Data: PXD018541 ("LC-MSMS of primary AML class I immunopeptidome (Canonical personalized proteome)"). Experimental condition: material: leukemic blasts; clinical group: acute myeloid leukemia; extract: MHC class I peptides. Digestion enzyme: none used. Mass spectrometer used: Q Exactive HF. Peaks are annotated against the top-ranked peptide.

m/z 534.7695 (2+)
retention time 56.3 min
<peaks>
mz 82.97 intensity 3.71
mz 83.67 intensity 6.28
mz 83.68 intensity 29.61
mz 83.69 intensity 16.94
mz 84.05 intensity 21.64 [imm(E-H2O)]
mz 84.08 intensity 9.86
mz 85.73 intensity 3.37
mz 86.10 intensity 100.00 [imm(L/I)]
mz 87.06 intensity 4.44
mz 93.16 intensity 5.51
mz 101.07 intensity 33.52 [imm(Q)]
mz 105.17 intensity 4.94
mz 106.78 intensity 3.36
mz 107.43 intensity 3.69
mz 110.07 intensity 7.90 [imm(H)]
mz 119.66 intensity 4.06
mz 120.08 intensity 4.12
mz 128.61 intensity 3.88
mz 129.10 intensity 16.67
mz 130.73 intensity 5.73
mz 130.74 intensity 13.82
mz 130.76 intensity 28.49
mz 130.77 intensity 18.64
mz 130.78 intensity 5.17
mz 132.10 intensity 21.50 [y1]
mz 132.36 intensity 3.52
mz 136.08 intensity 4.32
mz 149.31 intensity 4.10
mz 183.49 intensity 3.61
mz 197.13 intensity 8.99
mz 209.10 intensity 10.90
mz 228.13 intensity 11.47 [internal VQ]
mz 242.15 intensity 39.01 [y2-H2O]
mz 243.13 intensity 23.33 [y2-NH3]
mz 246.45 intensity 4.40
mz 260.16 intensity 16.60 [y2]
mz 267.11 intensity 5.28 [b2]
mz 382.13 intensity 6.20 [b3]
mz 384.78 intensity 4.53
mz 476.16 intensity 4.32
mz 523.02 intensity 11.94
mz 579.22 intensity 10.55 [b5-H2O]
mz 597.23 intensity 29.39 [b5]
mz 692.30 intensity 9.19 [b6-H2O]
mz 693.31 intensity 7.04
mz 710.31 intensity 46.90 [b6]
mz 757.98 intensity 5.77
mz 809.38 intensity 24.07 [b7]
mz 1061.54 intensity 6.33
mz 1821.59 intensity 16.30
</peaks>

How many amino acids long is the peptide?
Number of residues: 9.

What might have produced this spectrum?
EHDSQIVQI 99%

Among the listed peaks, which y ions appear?
y1 and y2.

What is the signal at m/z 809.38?
Ion: b7. m/z: 809.38. Corresponds to the first 7 residues (EHDSQIV), charge 1+.

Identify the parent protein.
Roquin-1 (RC3H1, Q5TC82), residues 282 to 290.